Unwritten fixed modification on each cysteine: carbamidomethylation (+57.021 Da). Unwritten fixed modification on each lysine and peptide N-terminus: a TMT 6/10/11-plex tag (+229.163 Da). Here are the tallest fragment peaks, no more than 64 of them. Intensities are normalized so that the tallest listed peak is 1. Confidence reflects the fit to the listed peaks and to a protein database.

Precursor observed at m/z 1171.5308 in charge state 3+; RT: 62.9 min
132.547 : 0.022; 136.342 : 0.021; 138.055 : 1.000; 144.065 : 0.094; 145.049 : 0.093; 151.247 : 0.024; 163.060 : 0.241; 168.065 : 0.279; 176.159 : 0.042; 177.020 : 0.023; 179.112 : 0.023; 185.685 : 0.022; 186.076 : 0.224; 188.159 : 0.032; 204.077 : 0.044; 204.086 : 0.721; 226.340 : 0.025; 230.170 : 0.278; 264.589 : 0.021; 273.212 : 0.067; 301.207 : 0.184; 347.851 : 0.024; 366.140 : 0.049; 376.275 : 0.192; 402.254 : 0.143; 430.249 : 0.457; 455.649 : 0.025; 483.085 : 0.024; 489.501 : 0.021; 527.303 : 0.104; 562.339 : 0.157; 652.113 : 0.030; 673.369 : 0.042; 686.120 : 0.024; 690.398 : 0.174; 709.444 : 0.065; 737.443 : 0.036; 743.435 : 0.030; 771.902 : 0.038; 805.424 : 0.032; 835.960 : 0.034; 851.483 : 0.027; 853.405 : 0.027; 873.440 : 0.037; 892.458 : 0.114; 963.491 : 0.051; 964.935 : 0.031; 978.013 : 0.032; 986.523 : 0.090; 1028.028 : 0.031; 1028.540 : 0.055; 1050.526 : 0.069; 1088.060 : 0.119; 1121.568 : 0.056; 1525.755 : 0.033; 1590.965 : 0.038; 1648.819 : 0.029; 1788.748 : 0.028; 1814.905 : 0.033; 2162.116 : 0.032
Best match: AEPPLN[Glycan:HexNAc2Hex7]ASASDQGEK
Probability: 0.90
Modifications: an N-glycan of composition HexNAc2Hex7 on N6 | Formula: C136[13C]8H236N22[15N]2O75 | Calculated monoisotopic mass: 3511.5600 Da | Explained intensity: 80% | Cleavages seen: 12 of 14 | Organism: Homo sapiens | Stretches of unproven order: P4-L5, G13-E14
Fragment ions: y1 at 376.275, y3 at 562.339, y4 at 690.398, y5 at 805.424, y6 at 892.458, y7 at 963.491, y8 at 1050.526, y9 at 1121.568, y13^2 at 771.902, b1 at 301.207, b2 at 430.249, b3 at 527.303, b5 at 737.443, b6 at 851.483, y4-17 at 673.369, y13-17 at 1525.755, a1 at 273.212, a2 at 402.254, a5 at 709.444, ox HexNAc fragment at 138.055, ox HexNAc fragment at 144.065, ox HexNAc-2H2O at 168.065, ox HexNAc-H2O at 186.076, ox HexNAc at 204.086, ox HexHexNAc at 366.140, Y0^2 at 986.523, Y1^2 at 1088.060, intact tag at 230.170

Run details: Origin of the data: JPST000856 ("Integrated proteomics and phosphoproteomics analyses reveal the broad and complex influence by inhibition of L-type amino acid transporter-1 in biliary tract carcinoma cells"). Sample organism: Homo sapiens. The sample: strain: KKU-100; material: biliary tract cancer cells; extract: whole proteome. The enzyme used for digestion was trypsin. Acquisition was done on Q Exactive.